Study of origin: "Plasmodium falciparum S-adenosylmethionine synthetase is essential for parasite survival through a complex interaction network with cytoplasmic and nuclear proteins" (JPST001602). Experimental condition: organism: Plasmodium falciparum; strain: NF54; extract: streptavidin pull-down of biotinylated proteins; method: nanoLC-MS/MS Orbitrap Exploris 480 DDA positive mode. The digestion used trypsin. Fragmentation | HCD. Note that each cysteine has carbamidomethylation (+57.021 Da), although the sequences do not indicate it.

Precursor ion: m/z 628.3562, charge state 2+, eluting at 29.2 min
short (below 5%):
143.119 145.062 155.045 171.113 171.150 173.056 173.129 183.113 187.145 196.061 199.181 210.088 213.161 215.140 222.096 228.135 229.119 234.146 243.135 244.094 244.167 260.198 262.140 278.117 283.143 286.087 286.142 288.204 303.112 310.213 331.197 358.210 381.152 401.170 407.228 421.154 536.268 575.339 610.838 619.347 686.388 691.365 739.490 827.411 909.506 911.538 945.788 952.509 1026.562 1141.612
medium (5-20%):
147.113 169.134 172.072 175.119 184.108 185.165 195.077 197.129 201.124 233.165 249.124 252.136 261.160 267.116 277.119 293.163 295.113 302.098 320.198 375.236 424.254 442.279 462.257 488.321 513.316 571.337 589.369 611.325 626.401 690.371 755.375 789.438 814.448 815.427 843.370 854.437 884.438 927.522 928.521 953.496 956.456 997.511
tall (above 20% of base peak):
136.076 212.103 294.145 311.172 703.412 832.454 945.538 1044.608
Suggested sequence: NPVLENTISLR (prob. 99%)
Modifications: none
Formula: C54H94N16O18
Error: +3.7 ppm
Share of listed intensity explained: 58%
Cleavages seen: 10 of 10
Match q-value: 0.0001
Measured neutral mass: 1254.698 Da
Order taken from the database: none
Peaks accounted for:
int(PV-CO): 169.134
int(IS-CO): 173.129
y1: 175.119
int(IS-H2O): 183.113
a2: 184.108
int(VL-CO): 185.165
int(TI-CO): 187.145
b2-NH3: 195.077
int(PV): 197.129
int(IS): 201.124
b2: 212.103
int(VL): 213.161
int(TI): 215.140
int(LE): 243.135
int(EN): 244.094
y2: 288.204
b3-H2O: 293.163
b3-NH3: 294.145
int(PVL): 310.213
b3: 311.172
y3-NH3: 358.210
y3: 375.236
b4-NH3: 407.228
b4: 424.254
y4: 488.321
b5-NH3: 536.268
y10^2: 571.337
y5: 589.369
precursor-H2O^2: 619.347
y6-NH3: 686.388
y6: 703.412
y7-H2O: 814.448
y7-NH3: 815.427
y7: 832.454
y8-H2O: 927.522
y8-NH3: 928.521
y8: 945.538
y9: 1044.608